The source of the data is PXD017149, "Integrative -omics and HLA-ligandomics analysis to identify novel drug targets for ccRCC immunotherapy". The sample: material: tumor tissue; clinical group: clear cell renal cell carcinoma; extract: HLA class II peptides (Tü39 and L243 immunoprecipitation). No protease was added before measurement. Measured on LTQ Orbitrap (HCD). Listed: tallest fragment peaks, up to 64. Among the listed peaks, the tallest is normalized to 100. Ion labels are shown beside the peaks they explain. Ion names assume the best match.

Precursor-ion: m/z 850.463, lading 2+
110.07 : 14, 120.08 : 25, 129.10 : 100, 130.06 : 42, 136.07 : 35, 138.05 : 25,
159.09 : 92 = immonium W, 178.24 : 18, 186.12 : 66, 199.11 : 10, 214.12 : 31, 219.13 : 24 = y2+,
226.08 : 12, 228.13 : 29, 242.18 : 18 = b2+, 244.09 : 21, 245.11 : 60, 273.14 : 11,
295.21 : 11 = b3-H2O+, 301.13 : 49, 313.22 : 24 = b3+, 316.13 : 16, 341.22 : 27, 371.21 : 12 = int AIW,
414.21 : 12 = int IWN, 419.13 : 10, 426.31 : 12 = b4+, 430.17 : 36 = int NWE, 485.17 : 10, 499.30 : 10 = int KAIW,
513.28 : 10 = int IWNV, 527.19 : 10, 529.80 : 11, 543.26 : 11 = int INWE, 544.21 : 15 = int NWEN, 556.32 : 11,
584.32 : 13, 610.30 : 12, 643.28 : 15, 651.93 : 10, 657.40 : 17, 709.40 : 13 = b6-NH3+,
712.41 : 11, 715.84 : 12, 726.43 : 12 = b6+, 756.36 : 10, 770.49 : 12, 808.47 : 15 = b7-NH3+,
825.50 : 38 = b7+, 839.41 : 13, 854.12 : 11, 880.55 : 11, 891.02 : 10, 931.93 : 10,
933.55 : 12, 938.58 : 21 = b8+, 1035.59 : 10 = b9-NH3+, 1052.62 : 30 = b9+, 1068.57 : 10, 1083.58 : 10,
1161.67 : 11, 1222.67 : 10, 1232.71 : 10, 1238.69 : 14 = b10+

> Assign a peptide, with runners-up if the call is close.
LKAIWNVINWENVT, secure

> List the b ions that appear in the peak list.
b2, b3, b4, b6, b7, b8, b9 and b10.

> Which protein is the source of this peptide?
Superoxide dismutase [Mn], mitochondrial (SOD2, P04179), residues 201 to 214.

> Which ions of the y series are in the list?
y2.

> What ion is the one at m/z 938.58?
m/z 938.58 = b8+; the first 8 residues (LKAIWNVI), charge 1+.